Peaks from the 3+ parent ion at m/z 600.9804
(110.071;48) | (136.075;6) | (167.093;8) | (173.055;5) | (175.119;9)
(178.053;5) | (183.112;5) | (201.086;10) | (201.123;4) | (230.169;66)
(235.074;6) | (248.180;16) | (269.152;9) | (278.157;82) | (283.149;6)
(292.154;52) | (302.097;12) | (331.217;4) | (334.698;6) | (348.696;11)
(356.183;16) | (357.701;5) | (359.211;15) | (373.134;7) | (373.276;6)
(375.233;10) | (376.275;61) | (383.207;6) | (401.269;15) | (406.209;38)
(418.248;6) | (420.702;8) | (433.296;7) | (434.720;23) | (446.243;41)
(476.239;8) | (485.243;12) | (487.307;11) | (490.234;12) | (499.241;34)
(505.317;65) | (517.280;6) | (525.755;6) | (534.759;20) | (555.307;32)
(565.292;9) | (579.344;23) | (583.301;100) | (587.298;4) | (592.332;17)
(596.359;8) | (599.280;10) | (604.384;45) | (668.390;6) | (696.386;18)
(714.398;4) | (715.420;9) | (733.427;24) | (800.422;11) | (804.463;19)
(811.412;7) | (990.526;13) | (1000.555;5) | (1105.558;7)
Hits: {"[TMT6plex]-ESHLN[Deamidated]GEAEVEK[TMT6plex]": "90%"}
Chemical formula: C71[13C]8H127N17[15N]2O28
Calculated monoisotopic mass: 1799.9307 Da
Precursor mass error: -6.3 ppm
Intensity explained: 72%
Bond coverage: 11 of 11
Residues the ladder does not order: none
Annotated peaks:
376.275  y1
505.317  y2
604.384  y3
733.427  y4
804.463  y5
990.526  y7
1105.558  y8
359.211  b1
446.243  b2
583.301  b3
292.154  b3(2+)
696.386  b4
348.696  b4(2+)
811.412  b5
406.209  b5(2+)
434.720  b6(2+)
499.241  b7(2+)
534.759  b8(2+)
599.280  b9(2+)
487.307  y2-H2O
715.420  y4-H2O
565.292  b3-H2O
283.149  b3-H2O(2+)
490.234  b7-H2O(2+)
525.755  b8-H2O(2+)
331.217  a1
418.248  a2
555.307  a3
668.390  a4
173.055  int N[Deamidated]G
201.086  int EA
302.097  int N[Deamidated]GE
373.134  int N[Deamidated]GEA
110.071  imm(H)
230.169  whole tag

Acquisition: Cleaved with trypsin.